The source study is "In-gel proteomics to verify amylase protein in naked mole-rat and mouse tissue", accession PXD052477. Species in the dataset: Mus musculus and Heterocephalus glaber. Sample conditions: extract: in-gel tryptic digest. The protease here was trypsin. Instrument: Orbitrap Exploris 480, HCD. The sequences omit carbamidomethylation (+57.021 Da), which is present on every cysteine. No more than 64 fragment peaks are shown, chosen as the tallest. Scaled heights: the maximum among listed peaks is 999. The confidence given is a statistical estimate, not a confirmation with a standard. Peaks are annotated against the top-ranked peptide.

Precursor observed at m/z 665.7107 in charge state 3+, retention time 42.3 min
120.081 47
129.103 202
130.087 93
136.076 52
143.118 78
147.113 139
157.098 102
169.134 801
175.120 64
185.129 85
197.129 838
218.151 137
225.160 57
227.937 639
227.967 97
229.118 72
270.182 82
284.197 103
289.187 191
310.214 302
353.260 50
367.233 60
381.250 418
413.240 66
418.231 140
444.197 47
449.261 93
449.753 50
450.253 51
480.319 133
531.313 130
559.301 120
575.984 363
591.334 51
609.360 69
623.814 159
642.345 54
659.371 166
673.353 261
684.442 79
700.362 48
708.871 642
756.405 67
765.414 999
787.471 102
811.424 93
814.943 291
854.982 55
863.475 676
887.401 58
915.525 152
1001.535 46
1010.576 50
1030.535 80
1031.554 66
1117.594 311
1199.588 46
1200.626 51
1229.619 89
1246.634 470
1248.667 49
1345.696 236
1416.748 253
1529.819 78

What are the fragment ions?
y1 +K 147.113, y2 +A 218.151, y3 +A 289.187, y4 +E 418.231, y5 +L 531.313, y6 +Q 659.371, y7 +K 787.471, y8 +Q 915.525, y10 +SD 1117.594, y10(2+) 559.301, y11 +E 1246.634, y11(2+) 623.814, y12 +V 1345.696, y12(2+) 673.353, y13 +A 1416.748, y13(2+) 708.871, y14 +I 1529.819, y14(2+) 765.414, y15(2+) +V 814.943, y16(2+) +P 863.475, y16(3+) 575.984, b2 +VG 157.098, b3 +I 270.182, b4 +P 367.233, y1-NH3 130.087, y6-NH3 642.345, y8-H2O(2+) 449.261, y8-NH3(2+) 449.753, y11-NH3 1229.619, y13-NH3(2+) 700.362, y14-H2O(2+) 756.405, a2 129.103, int. PV-CO 169.134, int. IA 185.129, int. PV 197.129, int. VE 229.118, int. VIA 284.197, int. IPV 310.214, int. PVIA 381.250, int. IAVE 413.240, int. PVIAV 480.319, int. PVIAVE 609.360, y8-NH3(2+) isotope 450.253

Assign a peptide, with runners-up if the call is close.
VGIPVIAVESDQKQLEAAK
Match probability: 99%